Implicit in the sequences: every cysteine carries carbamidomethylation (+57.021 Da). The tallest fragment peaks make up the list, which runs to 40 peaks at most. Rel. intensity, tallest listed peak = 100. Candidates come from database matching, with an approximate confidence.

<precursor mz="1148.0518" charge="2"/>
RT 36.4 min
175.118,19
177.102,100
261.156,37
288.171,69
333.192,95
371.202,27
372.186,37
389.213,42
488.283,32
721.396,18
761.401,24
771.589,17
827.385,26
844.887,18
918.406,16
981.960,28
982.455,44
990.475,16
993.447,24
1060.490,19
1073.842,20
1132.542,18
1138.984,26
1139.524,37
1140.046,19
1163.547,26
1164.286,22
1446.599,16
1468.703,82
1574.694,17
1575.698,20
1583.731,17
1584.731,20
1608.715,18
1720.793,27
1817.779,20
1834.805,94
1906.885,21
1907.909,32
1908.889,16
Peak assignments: [(175.12, "y1"), (721.40, "y6"), (1468.70, "y13"), (1583.73, "y14"), (1720.79, "y15"), (1906.89, "y17"), (827.39, "b8"), (1574.69, "b15"), (1139.52, "p-17(2+)"), (1575.70, "b15 iso1"), (1584.73, "y14 iso1")]
Leading candidate: SSTISVHDPFSDVSDSSFPKR (fairly confident)
Molecular formula: C99H151N27O36 | Monoisotopic mass: 2294.0815 Da | Backbone bonds with an ion: 6 of 20 | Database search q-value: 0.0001 | Source protein: AT-rich interactive domain-containing protein 1B (ARID1B, Q8NFD5) | Position in protein: 1301-1321 | Organism: Homo sapiens | Precursor neutral mass: 2294.089 Da

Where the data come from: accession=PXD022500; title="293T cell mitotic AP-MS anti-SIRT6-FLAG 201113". Species sampled: Homo sapiens. The sample: strain: HEK293T; material: cells; treatment: paclitaxel (mitotic arrest); time: mitosis; medium: DMEM with 10% fetal bovine serum; extract: anti-FLAG immunoprecipitation, in-gel digest. Peptides were generated by digestion with trypsin. Mass spectrometer: Q Exactive HF. Fragmentation method: HCD.